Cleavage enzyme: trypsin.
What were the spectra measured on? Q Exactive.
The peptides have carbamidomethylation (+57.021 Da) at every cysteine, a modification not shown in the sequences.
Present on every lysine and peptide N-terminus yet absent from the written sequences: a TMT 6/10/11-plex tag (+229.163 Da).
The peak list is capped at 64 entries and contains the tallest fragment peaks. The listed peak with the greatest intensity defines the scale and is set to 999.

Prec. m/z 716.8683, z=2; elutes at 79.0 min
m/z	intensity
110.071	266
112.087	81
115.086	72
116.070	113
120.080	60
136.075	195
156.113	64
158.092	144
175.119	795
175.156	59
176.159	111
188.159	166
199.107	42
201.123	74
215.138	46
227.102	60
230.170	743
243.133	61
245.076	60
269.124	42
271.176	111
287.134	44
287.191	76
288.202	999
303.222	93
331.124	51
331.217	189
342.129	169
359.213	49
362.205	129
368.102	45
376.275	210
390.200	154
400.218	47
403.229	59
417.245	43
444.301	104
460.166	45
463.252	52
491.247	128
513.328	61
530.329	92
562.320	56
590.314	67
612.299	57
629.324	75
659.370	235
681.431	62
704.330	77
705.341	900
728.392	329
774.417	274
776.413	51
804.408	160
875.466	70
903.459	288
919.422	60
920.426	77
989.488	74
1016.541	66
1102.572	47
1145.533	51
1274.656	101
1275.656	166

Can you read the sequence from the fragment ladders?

Precursor m/z = 716.8683, charge = 2+, neutral mass = 1431.722 Da.

Reading the y ions from the C-terminus, with water plus a proton (19.018) as the start:
y1 175.119: +156.101 = R
y2 288.202: +113.083 = L/I
y3 403.229: +115.027 = D
y5 629.324: +226.095 = a gap that may be E + P (this step gives no order)
y6 728.392: +99.068 = V
Whole peptide (MH+) minus the last y ion: 704.34 = a stretch that the mass alone does not identify

For the b series, read from the N-terminus and start from a proton (1.007):
b1 390.200: +389.193 = C(+57.02) with the terminal +229.16
b2 491.247: +101.047 = T
b3 590.314: +99.067 = V
b4 705.341: +115.027 = D
b5 804.408: +99.067 = V
b ion 1145.533: +341.125 = a stretch that the mass alone does not identify
MH+ minus water minus the last b ion: 269.19 = a gap that may be L/I + R (this step gives no order)

The steps fix CTVDV(226.095 Da)DLR, where a mass stands for residues that they leave open. I and L are not distinguished.

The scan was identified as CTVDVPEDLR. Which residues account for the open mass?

The gap of 226.095 is PE, calculated 226.095.
Calculated mass 1431.723 Da; observed 1431.722 Da.

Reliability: confident
Peaks accounted for: 175.119 (y1) | 288.202 (y2) | 403.229 (y3) | 629.324 (y5) | 728.392 (y6) | 390.200 (b1) | 491.247 (b2) | 590.314 (b3) | 705.341 (b4) | 804.408 (b5) | 1145.533 (b8) | 158.092 (y1-NH3) | 271.176 (y2-NH3) | 612.299 (y5-NH3) | 362.205 (a1) | 463.252 (a2) | 562.320 (a3) | 776.413 (a5) | 199.107 (internal-PE-CO) | 201.123 (internal-TV) | 227.102 (internal-PE) | 245.076 (internal-ED) | 342.129 (internal-PED) | 112.087 (Imm-R-NH3) | 230.170 (tag ion)